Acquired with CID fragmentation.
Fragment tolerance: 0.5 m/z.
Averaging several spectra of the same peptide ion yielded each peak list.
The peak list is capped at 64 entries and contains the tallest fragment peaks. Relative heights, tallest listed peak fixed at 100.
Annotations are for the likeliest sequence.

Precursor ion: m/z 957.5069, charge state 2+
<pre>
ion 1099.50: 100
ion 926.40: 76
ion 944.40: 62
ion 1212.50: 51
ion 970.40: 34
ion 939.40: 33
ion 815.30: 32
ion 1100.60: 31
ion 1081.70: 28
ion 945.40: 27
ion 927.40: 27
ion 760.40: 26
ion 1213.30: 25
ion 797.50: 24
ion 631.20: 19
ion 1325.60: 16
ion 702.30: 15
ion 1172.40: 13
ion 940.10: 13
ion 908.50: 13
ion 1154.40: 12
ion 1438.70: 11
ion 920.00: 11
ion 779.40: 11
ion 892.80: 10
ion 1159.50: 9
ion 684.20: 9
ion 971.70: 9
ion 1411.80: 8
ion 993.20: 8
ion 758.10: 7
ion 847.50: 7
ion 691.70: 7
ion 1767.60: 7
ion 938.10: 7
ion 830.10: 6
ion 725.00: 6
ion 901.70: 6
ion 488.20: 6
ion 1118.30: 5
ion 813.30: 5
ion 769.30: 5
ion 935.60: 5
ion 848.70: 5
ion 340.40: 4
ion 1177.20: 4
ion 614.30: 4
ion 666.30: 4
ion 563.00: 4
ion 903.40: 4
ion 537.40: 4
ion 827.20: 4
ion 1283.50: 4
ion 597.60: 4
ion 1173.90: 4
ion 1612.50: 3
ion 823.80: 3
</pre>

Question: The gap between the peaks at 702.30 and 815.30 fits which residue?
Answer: The spacing comes out at 113.00. That corresponds to leucine or isoleucine (L/I), residue mass 113.08.

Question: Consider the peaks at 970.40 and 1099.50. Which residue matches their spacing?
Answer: For a gap of 129.10, the match is glutamate (E), with residue mass 129.04.

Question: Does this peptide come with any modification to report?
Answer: Modifications to report: none.

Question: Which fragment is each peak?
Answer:
- 631.20: y5+
- 760.40: y6+
- 970.40: y8+
- 1099.50: y9+
- 1212.50: y10+
- 1325.60: y11+
- 1438.70: y12+
- 702.30: b7+
- 815.30: b8+
- 944.40: b9+
- 1154.40: b11+
- 1283.50: b12+
- 1411.80: b13+
- 614.30: y5-NH3+
- 684.20: b7-H2O+
- 926.40: b9-H2O+
- 927.40: b9-H2O+ isotope
- 945.40: b9+ isotope
- 1100.60: y9+ isotope
- 1213.30: y10+ isotope

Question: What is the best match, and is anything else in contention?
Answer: TAESSLLLEPIEQDQLK
Chance of being right: 99%

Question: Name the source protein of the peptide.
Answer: Bromodomain-containing protein 1 (bdc1, O74350), residues 31 to 47.

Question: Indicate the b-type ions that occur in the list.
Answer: b7, b8, b9, b11, b12 and b13.